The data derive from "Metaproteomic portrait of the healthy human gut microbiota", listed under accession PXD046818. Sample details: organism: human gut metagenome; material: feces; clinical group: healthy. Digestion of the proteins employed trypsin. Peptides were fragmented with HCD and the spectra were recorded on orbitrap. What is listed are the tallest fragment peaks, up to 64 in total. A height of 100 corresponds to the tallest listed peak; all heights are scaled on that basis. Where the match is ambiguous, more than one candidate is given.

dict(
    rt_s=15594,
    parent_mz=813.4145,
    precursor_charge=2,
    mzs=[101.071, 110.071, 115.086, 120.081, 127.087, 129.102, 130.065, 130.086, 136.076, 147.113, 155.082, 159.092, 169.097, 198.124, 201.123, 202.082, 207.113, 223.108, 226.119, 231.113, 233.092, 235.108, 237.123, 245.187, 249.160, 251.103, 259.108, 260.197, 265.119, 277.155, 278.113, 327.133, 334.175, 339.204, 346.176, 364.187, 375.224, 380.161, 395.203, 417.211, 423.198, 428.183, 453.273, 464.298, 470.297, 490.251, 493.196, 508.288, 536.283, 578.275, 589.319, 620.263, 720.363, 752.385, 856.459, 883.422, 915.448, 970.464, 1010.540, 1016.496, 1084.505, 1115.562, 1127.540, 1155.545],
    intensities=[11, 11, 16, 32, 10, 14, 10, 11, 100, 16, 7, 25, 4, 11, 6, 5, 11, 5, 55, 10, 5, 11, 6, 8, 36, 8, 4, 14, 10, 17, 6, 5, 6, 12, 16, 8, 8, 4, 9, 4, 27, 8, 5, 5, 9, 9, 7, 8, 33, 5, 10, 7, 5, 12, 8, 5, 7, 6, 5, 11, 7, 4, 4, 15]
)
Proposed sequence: LYSFVTYYVDDLK - 99%
Modified residues: none
Order not shown by the fragments: L1-Y2
Ion assignments: Imm-F = 120.08, y1-H2O = 129.10, y1-NH3 = 130.09, Imm-Y = 136.08, y1 = 147.11, a2 = 249.16, y2 = 260.20, b2 = 277.16, internal SFV = 334.18, b3-H2O = 346.18, b3 = 364.19, y3 = 375.22, internal TYY = 428.18, y4 = 490.25, internal YVDD = 493.20, y5 = 589.32, y6 = 752.39, y7 = 915.45, y8 = 1016.50, y9 = 1115.56